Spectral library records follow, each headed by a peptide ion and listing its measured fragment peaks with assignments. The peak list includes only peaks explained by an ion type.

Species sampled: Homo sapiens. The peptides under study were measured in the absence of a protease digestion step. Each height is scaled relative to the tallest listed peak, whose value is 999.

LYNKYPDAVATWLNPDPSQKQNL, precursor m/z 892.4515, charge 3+
185.092 238 internal PS
212.103 133 internal NP
213.087 487 internal PD
228.134 160 y2-H2O
229.117 175 y2-NH3
243.107 81 internal QN
243.145 325 internal NK
246.145 137 y2
249.159 469 a2
257.161 122 internal QK
260.139 148 internal TW-CO
272.177 156 internal WL-CO
277.155 279 b2
284.123 327 internal PDA
286.139 296 internal DAV
288.134 260 internal TW
295.139 216 internal PSQ-H2O
300.170 108 internal WL
313.150 280 internal PSQ
341.160 125 internal ATW-H2O
356.194 150 y3-H2O
357.178 115 y3-NH3
359.170 83 internal ATW
383.192 344 internal PDAV
391.198 192 b3
401.220 85 internal TWL
406.209 159 internal YNK
407.725 121 y7 2+
441.246 495 internal PSQK
502.300 347 y4
513.766 125 y9 2+
519.293 234 b4
525.228 152 internal PDPSQ
555.280 96 internal PDAVAT
568.299 128 b10 2+
569.307 270 internal PSQKQ
613.334 86 y5-NH3
630.355 93 y5
653.323 261 internal PDPSQK
664.343 210 b5-H2O
665.337 137 b5-NH3
682.356 634 b5
683.351 430 internal PSQKQN
779.404 116 b6
796.432 122 y7-H2O
797.417 432 y7-NH3
814.443 999 y7
877.420 124 b7-NH3
894.451 114 b7
929.465 126 y8
965.470 316 b8
1008.512 113 y9-H2O
1009.489 229 y9-NH3
1026.518 497 y9
1064.540 171 b9
1123.542 170 y10-NH3
1135.577 153 b10
1140.564 137 y10
1218.616 261 b11-H2O
1219.615 267 b11-NH3
1236.630 283 b11
Conf.: 99%

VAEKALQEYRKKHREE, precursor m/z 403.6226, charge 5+
143.117 181 a2
171.113 116 b2
285.635 257 y4 2+
311.172 165 internal AEK-H2O
329.184 135 internal AEK
382.544 270 y8 3+
400.220 151 prec-NH3 5+
433.206 219 y3
468.252 114 y10 3+
491.780 124 y7 2+
505.941 123 y11 3+
506.275 161 y11 3+ isotope
529.625 115 y12 3+
564.804 272 y8-NH3 2+
570.258 421 y4
572.318 153 y13 3+
572.654 255 y13 3+ isotope
573.313 805 y8 2+
628.834 216 y9-H2O 2+
629.321 287 y9-NH3 2+
637.833 987 y9 2+
692.863 129 y10-H2O 2+
693.349 612 y10-NH3 2+
698.364 144 y5
701.863 943 y10 2+
749.898 104 y11-NH3 2+
758.405 668 y11 2+
785.416 163 y12-NH3 2+
785.913 216 y12-NH3 2+ isotope
793.923 999 y12 2+
826.458 177 y6
Conf.: 99%

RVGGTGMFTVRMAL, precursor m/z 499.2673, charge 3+
104.053 362 immonium M
112.087 52 immonium R-NH3
120.081 999 b2-NH3 2+
132.102 84 y1
159.076 16 internal GT
173.128 70 internal TV-CO
183.113 15 internal TV-H2O
201.122 43 internal TV
203.085 20 internal MA
203.139 15 y2
221.127 42 internal FT-CO
227.133 27 b5-H2O 2+
231.113 25 internal FT-H2O
239.150 86 b2-NH3
249.123 47 internal FT
255.643 16 b6-H2O 2+
256.177 31 b2
357.224 52 internal TVR
453.257 39 b5-H2O
473.253 25 y4-NH3
490.280 63 y4
504.294 55 internal FTVR
510.277 18 b6-H2O
528.288 349 b6
581.811 52 b11 2+
589.348 133 y5
631.333 255 a7
659.328 203 b7
690.396 218 y6
778.401 70 a8
806.390 16 b8
819.449 53 y7-H2O
837.465 130 y7
Conf.: 99%